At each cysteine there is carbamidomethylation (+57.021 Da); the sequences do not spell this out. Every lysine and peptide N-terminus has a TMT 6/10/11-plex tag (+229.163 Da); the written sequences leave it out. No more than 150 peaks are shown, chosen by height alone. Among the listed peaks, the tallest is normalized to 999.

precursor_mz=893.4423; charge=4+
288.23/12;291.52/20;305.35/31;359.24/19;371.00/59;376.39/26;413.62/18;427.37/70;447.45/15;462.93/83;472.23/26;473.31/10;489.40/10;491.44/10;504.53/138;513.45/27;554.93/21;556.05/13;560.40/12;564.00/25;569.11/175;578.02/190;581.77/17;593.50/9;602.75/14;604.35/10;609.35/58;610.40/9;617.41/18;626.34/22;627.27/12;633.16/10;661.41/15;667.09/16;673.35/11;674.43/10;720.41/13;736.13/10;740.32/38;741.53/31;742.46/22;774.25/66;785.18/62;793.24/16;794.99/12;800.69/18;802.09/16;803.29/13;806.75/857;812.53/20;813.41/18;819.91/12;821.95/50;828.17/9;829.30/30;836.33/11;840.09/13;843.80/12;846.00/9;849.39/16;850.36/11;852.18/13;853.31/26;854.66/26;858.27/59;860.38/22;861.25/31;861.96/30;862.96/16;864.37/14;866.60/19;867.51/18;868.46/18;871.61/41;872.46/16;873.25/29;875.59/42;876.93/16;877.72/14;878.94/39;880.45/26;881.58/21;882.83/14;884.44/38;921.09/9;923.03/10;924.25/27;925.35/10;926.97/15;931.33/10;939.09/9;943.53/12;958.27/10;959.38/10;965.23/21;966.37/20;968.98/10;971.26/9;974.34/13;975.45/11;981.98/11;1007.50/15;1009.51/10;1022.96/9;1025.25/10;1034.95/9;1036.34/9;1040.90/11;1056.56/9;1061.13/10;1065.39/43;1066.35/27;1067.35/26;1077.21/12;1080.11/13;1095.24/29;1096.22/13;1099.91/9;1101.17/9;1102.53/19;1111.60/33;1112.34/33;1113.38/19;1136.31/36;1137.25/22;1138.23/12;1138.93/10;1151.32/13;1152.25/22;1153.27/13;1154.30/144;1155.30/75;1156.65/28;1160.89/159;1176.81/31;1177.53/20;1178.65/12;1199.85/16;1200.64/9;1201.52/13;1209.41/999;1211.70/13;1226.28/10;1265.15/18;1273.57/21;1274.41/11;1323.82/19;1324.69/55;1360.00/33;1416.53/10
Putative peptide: ELHMLATEPPPGITCWQDKDQM[+15.9949]DDLR (confidence 99%)
PTMs: oxidation on M22; Molecular formula: C148[13C]8H246N38[15N]2O49S3; Calculated monoisotopic mass: 3569.7359 Da; Mass error: +1.2 ppm; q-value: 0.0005; Source protein: Ubiquitin-conjugating enzyme E2 T (UBE2T, Q9NPD8); Residues: 10-35; Observed mass: 3569.740 Da
Annotated peaks:
b6++	462.93
b2+	472.23
b2+ isotope	473.31
b7-H2O++	504.53
b8-H2O++	569.11
b8++	578.02
b3+	609.35
b3+ isotope	610.40
b4+	740.32
y18+++	806.75
b5+	853.31
y17++	1160.89
y18++	1209.41
y19++	1273.57

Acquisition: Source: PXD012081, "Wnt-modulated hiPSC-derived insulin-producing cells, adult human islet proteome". The sample originates from Homo sapiens. Sample details: run type: fraction series; material: hiPSC-derived pancreatic endocrine cells and adult pancreatic islets (mixed in TMT pool); extract: basic pH reversed-phase peptide fraction. Protein cleavage by trypsin. Peptides were fragmented with CID and the spectra were recorded on Orbitrap Fusion. Expect fragment mass errors of up to 0.5 m/z.